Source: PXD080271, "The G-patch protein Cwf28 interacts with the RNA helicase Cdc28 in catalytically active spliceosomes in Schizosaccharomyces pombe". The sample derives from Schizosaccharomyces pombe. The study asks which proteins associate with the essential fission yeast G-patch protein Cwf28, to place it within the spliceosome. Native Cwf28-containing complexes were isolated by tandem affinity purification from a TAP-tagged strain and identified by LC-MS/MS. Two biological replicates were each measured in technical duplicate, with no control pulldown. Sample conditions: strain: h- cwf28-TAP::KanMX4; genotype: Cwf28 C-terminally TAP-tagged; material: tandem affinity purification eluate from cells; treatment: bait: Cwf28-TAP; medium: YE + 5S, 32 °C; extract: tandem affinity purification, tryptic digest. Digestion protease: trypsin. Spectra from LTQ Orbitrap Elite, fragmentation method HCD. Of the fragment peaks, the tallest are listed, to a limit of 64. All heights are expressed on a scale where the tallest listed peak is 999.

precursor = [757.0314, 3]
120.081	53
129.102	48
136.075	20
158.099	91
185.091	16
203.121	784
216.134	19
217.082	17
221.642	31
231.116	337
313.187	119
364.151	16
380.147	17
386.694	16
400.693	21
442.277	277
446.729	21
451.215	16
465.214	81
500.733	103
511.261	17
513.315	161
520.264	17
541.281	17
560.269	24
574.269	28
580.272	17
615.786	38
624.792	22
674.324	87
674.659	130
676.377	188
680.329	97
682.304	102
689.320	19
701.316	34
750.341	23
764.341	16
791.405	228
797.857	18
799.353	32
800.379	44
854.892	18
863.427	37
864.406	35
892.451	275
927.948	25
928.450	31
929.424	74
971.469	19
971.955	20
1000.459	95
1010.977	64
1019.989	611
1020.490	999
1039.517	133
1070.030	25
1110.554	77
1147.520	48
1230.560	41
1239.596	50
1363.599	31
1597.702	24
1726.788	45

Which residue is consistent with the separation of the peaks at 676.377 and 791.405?
The gap is 115.028, which matches aspartate (D), residue mass 115.027.

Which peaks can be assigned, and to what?
442.277 -> y4, 221.642 -> y4^2+, 513.315 -> y5, 676.377 -> y6, 791.405 -> y7, 892.451 -> y8, 446.729 -> y8^2+, 1039.517 -> y9, 520.264 -> y9^2+, 1110.554 -> y10, 1239.596 -> y11, 1726.788 -> y15, 927.948 -> y16^2+, 971.469 -> y17^2+, 1019.989 -> y18^2+, 680.329 -> y18^3+, 231.116 -> b2, 580.272 -> b10^2+, 1230.560 -> b11, 615.786 -> b11^2+, 689.320 -> b12^2+, 511.261 -> y9-H2O^2+, 854.892 -> y15-H2O^2+, 203.121 -> a2, 185.091 -> internal PS, 216.134 -> internal SK, 217.082 -> internal TD, 313.187 -> internal PSK, 364.151 -> internal FTD, 380.147 -> internal TDY, 541.281 -> internal PSKPM, 120.081 -> immonium F, 136.075 -> immonium Y, 928.450 -> y16^2+ isotope, 1020.490 -> y18^2+ isotope

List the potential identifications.
MVPSKPMC[Carbamidomethyl]VEAFTDYAPLGR, 95%